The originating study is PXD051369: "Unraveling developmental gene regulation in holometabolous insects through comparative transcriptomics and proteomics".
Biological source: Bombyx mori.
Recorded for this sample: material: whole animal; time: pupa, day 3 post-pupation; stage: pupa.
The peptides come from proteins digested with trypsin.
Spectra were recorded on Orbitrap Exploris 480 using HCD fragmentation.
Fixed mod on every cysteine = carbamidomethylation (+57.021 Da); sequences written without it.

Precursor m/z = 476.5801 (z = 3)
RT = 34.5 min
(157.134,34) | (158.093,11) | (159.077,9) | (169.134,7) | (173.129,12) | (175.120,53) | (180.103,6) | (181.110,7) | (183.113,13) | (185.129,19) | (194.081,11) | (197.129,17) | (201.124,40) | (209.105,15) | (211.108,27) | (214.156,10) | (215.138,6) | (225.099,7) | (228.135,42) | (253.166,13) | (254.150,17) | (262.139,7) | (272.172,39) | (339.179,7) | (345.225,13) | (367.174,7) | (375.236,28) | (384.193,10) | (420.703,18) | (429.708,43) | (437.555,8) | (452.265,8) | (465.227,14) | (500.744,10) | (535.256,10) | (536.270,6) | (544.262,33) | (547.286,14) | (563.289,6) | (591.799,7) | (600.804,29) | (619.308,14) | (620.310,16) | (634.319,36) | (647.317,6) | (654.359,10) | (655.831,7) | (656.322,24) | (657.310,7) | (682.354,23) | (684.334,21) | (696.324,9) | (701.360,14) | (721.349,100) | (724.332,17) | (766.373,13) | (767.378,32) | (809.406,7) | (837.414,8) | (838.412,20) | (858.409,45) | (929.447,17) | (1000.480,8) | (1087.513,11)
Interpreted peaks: y(1) 175.120 | y(3) 375.236 | y(5) 547.286 | y(6) 634.319 | y(7) 721.349 | y(8) 858.409 | y(8)^2 429.708 | y(9) 929.447 | y(9)^2 465.227 | y(10) 1000.480 | y(10)^2 500.744 | y(11) 1087.513 | y(11)^2 544.262 | y(12)^2 600.804 | b(2) 228.135 | y(1)-NH3 158.093 | y(8)-H2O^2 420.703 | y(11)-H2O^2 535.256 | y(12)-H2O^2 591.799 | y(13)-H2O^2 655.831 | y(13)-NH3^2 656.322 | b(2)-NH3 211.108 | SA internal 159.077 | LS-CO internal 173.129 | AH-CO internal 181.110 | LS-H2O internal 183.113 | LS internal 201.124 | AH internal 209.105 | HS internal 225.099 | SAAH internal 367.174
Leading candidate: VQLSAAHSSGDVTR
Match probability: 99%
Alternatives: -
Theoretical neutral mass: 1426.7165 Da | Error: +1.4 ppm | Bond coverage: 10 of 13 | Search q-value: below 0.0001 | Neutral mass: 1426.718 Da | Order not fixed by the main ion series: V1-Q2, G10-D11, V12-T13